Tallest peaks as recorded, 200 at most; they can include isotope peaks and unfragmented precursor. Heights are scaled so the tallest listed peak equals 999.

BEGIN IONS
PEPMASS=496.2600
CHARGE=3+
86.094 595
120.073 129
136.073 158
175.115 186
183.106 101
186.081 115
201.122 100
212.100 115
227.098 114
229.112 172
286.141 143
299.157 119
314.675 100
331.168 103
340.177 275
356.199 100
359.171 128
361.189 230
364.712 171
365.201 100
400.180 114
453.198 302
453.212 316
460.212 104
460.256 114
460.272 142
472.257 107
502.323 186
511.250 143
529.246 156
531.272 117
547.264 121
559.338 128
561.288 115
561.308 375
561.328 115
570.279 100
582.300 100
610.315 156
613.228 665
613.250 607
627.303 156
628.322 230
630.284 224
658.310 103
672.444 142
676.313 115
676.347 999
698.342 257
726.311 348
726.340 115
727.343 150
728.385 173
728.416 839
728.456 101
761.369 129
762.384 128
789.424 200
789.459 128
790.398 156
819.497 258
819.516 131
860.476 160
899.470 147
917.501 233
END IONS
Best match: GQLGDVGALDTVWR, probability 99%
Modifications: none
Precursor mass error: +0.4 ppm
Share of listed intensity explained: 30%
Source protein: Tyrosine-protein phosphatase non-receptor type 23 (PTPN23, Q9H3S7)
Taxon: Homo sapiens
Order taken from the database: G1-G4, D5-V6, V12-R14
Fragment matches:
| m/z | ion |
|---|---|
| 676.347 | y(5) |
| 86.094 | immonium L/I |
| 561.308 | y(4) |
| 453.212 | b(5)-H2O |
| 698.342 | b(8) |
| 917.501 | y(8) |
| 789.424 | y(6) |
| 860.476 | y(7) |
| 627.303 | b(7) |
| 899.470 | y(8)-H2O |
| 286.141 | int. LGD |
| 460.272 | y(3) |
| 356.199 | b(4) |
| 570.279 | b(6) |

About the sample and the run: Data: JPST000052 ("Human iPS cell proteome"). The material is from Homo sapiens. Tryptic digest of iPS cell lysate analysed by one-shot nano LC-MS/MS on meter-scale monolithic silica capillary columns with a TripleTOF 5600. Sample details: strain: 201B7 (induced pluripotent stem cell line); material: cells. The proteins underwent trypsin digestion. The mass spectrometer used for acquisition was TripleTOF 5600.